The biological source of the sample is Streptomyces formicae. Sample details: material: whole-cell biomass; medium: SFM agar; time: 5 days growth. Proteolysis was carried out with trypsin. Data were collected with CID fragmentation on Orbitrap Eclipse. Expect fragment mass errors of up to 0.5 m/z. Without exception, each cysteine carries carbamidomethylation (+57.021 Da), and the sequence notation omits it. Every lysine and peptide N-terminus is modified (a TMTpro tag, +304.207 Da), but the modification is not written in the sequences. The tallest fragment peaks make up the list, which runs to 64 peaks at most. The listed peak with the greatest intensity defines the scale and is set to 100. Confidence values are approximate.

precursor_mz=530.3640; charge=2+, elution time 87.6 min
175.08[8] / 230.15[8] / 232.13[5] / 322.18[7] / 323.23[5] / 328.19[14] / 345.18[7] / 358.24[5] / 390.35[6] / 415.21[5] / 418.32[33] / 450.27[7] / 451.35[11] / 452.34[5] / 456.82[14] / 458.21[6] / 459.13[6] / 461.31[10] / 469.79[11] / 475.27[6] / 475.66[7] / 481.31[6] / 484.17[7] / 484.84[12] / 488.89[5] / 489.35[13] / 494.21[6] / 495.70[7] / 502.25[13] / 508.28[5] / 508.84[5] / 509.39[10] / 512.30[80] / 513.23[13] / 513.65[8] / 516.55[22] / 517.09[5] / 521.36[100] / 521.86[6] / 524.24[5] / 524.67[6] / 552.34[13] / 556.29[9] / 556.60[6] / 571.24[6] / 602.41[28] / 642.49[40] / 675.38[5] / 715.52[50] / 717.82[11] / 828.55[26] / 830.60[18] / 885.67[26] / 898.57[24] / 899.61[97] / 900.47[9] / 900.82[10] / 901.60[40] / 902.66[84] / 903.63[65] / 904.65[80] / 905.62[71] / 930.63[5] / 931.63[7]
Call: IALILGR
Probability correct: 90%
Lower-ranked matches: none found
Chemical formula: C43[13C]7H91N11[15N]2O11
Explained intensity: 29%
Backbone bonds with an ion: 6 of 6
Neutral mass: 1058.713 Da
Marked peaks: 175.08 is y1 | 232.13 is y2 | 345.18 is y3 | 642.49 is y6 | 418.32 is b1 | 489.35 is b2 | 602.41 is b3 | 715.52 is b4 | 828.55 is b5 | 885.67 is b6 | 328.19 is y3-NH3 | 390.35 is a1 | 461.31 is a2 | 521.36 is precursor-H2O 2+